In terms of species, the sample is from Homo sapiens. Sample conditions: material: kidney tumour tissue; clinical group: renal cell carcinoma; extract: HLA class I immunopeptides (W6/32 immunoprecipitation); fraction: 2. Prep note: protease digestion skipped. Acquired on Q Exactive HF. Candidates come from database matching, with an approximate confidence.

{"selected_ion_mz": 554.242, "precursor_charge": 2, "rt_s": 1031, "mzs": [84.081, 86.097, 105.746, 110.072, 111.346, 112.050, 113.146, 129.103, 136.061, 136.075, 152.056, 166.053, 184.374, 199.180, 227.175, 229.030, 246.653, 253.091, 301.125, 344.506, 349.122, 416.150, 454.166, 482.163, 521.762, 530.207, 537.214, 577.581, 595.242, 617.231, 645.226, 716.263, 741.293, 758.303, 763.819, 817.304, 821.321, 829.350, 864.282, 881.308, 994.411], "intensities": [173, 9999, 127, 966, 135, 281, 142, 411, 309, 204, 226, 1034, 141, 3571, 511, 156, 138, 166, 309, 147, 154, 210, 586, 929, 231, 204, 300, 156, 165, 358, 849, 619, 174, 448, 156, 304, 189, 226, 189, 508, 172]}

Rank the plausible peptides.
#1 LLDNDHYAM(+15.99): 95%

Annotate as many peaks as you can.
86.097: imm L/I; 110.072: imm H; 136.075: imm Y; 166.053: y1; 199.180: a2; 227.175: b2; 253.091: int(DH); 482.163: int(DNDH); 537.214: y4; 864.282: y7-NH3; 881.308: y7

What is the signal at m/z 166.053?
m/z 166.053 is identified as y1, representing the last residue (M), charge 1+.

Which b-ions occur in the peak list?
b2.

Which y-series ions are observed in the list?
y1, y4 and y7.